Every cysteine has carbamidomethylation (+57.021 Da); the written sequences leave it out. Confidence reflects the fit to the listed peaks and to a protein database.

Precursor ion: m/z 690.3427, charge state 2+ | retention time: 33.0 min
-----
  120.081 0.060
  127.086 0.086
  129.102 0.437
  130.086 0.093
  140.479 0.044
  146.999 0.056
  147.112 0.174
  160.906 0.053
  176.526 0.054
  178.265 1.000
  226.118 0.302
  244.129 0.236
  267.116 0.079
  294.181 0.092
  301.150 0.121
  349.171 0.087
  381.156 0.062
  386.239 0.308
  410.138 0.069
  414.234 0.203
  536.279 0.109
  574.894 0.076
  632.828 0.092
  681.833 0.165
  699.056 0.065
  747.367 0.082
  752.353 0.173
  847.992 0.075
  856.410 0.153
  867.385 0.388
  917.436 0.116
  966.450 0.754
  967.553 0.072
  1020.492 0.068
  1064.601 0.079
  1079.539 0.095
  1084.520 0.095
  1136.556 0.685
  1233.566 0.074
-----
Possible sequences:
  DKGIVDSEGNAFK, probability 99%
Modifications: none
Calculated mass: 1378.6729 Da
Error: -1.5 ppm
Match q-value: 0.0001
Ion assignments: 120.081: immonium F, 129.102: y(1)-H2O, 130.086: y(1)-NH3, 147.112: y(1), 226.118: b(2)-H2O, 244.129: b(2), 294.181: y(2), 301.150: b(3), 386.239: a(4), 414.234: b(4), 536.279: y(5), 632.828: y(12)²⁺, 681.833: p-NH3²⁺, 752.353: y(7), 867.385: y(8), 966.450: y(9), 1079.539: y(10), 1136.556: y(11), 1233.566: b(12)

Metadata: Protease: trypsin. Instrument: Orbitrap Fusion Lumos; fragmentation: HCD.